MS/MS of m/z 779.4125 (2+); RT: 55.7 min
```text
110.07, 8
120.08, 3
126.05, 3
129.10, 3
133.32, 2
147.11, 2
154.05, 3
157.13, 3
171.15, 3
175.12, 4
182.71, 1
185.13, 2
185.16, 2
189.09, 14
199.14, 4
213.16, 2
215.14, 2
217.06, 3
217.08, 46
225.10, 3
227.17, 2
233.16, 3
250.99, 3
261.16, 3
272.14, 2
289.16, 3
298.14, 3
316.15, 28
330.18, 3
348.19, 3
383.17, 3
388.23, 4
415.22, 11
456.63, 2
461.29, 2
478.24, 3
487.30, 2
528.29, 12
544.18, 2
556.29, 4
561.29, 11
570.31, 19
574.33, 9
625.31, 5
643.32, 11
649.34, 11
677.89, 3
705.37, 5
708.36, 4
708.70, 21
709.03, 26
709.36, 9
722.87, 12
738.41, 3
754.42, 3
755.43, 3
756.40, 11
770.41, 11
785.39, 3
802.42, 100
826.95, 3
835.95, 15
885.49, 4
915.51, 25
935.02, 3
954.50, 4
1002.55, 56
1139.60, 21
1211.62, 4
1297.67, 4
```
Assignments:
- 175.12: y1
- 289.16: y2
- 388.23: y3
- 487.30: y4
- 574.33: y5
- 705.37: y6
- 802.42: y7
- 915.51: y8
- 1002.55: y9
- 1139.60: y10
- 570.31: y10²⁺
- 1297.67: y12
- 649.34: y12²⁺
- 722.87: y13²⁺
- 261.16: b2
- 348.19: b3
- 556.29: b5
- 643.32: b6
- 756.40: b7
- 272.14: y2-NH3
- 785.39: y7-NH3
- 561.29: y10-H2O²⁺
- 330.18: b3-H2O
- 625.31: b6-H2O
- 233.16: a2
- 528.29: a5
- 770.41: parent-H2O²⁺
- 171.15: internal VV-CO
- 199.14: internal VV
- 225.10: internal HS
- 383.17: internal SAHS
- 110.07: Imm-H
- 120.08: Imm-F
Leading candidate: LFSAHSLPMSVVNR - 0.99
Precursor error: -1.9 ppm; Matched intensity: 60%; Source protein: Ferrochelatase, mitochondrial (FECH, P22830); Protein's organism: Homo sapiens; Neutral mass: 1556.810 Da; Order not fixed by the main ion series: none

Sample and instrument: Source species: Homo sapiens. Fragmentation by HCD.